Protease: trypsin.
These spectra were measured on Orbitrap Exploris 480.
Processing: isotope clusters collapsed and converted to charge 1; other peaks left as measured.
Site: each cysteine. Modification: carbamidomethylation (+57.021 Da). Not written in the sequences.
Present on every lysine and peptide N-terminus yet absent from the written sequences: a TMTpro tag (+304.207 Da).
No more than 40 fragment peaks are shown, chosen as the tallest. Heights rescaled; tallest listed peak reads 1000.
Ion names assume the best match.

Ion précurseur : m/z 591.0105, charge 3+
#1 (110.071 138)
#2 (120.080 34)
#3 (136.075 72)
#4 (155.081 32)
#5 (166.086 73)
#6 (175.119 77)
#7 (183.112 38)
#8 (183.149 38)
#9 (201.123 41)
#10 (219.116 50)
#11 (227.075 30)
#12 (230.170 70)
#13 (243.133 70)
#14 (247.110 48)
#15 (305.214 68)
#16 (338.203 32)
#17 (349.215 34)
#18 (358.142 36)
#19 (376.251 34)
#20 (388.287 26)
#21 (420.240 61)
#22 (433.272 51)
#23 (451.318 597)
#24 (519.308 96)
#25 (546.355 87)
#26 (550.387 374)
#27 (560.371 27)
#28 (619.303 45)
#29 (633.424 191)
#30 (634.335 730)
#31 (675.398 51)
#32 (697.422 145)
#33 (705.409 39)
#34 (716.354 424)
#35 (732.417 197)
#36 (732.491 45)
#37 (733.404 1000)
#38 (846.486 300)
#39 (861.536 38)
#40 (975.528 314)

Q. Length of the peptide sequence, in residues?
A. Residue count: 10.

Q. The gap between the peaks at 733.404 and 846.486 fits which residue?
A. Here the gap is 113.082, a match for leucine or isoleucine (L/I) with its residue mass of 113.084.

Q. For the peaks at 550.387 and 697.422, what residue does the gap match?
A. The step is 147.035; methionine (M) with oxidation has residue mass 147.035 and matches it.

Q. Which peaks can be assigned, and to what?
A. 451.318 (y1), 550.387 (y2), 697.422 (y3), 349.215 (y3^2), 420.240 (b1), 519.308 (b2), 634.335 (b3), 733.404 (b4), 846.486 (b5), 975.528 (b6), 633.424 (y3-CH4SO), 732.491 (y4-CH4SO), 861.536 (y5-CH4SO), 705.409 (a4), 219.116 (int(VM(+15.99)-CO)), 243.133 (int(IE)), 247.110 (int(VM(+15.99))), 305.214 (cleaved tag)

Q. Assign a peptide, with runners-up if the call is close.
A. DVDVIEVM(+15.99)VK, 99%

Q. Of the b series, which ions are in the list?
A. b1, b2, b3, b4, b5 and b6.

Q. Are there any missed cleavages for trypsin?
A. No, none.

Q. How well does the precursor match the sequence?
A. Theoretical m/z 591.0104; mass error +0.1 ppm.

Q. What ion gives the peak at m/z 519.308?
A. The peak at m/z 519.308 belongs to b2, i.e. the first 2 residues (DV), charge 1+.